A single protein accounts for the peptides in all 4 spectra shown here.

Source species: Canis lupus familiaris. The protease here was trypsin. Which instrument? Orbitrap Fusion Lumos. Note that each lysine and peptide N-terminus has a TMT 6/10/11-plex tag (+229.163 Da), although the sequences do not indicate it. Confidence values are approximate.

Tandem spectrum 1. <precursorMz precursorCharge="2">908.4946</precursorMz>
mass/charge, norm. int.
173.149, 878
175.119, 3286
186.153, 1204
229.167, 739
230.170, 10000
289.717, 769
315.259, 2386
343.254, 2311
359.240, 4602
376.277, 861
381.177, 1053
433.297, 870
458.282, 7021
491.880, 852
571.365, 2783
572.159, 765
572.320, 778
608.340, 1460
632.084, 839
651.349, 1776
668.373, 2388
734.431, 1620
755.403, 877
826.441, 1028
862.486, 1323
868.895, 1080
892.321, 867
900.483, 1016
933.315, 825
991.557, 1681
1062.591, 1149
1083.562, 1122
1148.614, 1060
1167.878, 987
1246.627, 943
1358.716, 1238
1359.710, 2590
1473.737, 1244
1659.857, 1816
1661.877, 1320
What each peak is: 175.119 y1 +R, 359.240 y3 +AL, 668.373 y6 +PPD, 755.403 y7 +S, 826.441 y8 +A, 1358.716 y12, 1473.737 y13 +D, 343.254 b1 +I, 458.282 b2 +D, 571.365 b3 +L, 734.431 b4 +Y, 862.486 b5 +Q, 1148.614 b8 +QAS, 651.349 y6-NH3, 315.259 a1, 381.177 int. PPDA, 230.170 intact tag
Sequence: IDLYQQASPPDALR
Confidence: almost certain

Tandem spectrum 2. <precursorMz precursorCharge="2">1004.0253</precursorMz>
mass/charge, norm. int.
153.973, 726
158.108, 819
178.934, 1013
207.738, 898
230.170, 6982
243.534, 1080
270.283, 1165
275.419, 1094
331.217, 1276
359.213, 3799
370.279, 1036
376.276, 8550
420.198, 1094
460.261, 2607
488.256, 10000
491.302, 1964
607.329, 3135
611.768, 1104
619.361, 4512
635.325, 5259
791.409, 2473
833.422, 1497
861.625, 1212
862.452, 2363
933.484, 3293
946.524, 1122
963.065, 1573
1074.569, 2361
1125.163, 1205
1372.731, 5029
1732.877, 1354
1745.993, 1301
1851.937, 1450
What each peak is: 376.276 y1 +K, 491.302 y2 +D, 619.361 y3 +Q, 791.409 y5 +GD, 862.452 y6 +A, 933.484 y7 +A, 1372.731 y11, 359.213 b1 +E, 488.256 b2 +E, 635.325 b3 +F, 833.422 b5 +PT, 1074.569 b7 +LQ, 331.217 a1, 460.261 a2, 607.329 a3, 230.170 intact tag
Sequence: EEFPTLQAAGDQDK
Confidence: almost certain

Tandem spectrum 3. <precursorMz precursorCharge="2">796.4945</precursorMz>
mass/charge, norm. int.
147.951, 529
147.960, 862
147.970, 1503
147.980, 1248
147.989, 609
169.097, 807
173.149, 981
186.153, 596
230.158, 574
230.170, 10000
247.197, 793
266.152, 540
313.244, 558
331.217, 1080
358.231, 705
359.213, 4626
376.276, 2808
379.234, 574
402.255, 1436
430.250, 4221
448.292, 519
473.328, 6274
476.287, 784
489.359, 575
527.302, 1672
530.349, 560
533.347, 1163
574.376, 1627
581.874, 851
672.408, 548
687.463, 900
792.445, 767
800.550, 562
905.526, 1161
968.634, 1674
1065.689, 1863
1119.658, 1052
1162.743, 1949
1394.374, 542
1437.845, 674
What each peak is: 376.276 y1 +K, 473.328 y2 +P, 574.376 y3 +T, 687.463 y4 +L, 800.550 y5 +L, 968.634 y7 +PA, 1065.689 y8 +P, 533.347 y8^2+, 1162.743 y9 +P, 581.874 y9^2+, 359.213 b1 +E, 430.250 b2 +A, 527.302 b3 +P, 792.445 b6 +PPA, 905.526 b7 +L, 1119.658 b9 +LT, 331.217 a1, 402.255 a2, 169.097 int. AP, 266.152 int. APP, 379.234 int. PPAL, 476.287 int. PPPAL, 230.170 intact tag
Sequence: EAPPPALLTPK
Confidence: almost certain

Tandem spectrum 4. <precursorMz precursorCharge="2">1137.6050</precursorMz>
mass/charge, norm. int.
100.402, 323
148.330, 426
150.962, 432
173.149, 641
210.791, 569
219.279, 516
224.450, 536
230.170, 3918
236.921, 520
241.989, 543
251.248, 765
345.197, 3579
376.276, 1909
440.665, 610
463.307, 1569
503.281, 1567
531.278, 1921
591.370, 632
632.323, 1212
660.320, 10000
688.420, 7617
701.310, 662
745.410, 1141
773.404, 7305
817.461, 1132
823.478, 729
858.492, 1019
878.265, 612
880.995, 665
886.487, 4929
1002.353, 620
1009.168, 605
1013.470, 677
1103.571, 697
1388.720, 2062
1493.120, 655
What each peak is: 376.276 y1 +K, 463.307 y2 +S, 591.370 y3 +Q, 688.420 y4 +P, 817.461 y5 +E, 1388.720 y12, 345.197 b1 +D, 531.278 b2 +W, 660.320 b3 +E, 773.404 b4 +L, 886.487 b5 +L, 503.281 a2, 632.323 a3, 745.410 a4, 858.492 a5, 230.170 intact tag
Sequence: DWELLPSASASAEPQSK
Confidence: almost certain

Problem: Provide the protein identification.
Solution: Proline rich coiled-coil 2A (PRRC2A, A0A8C0MFG3).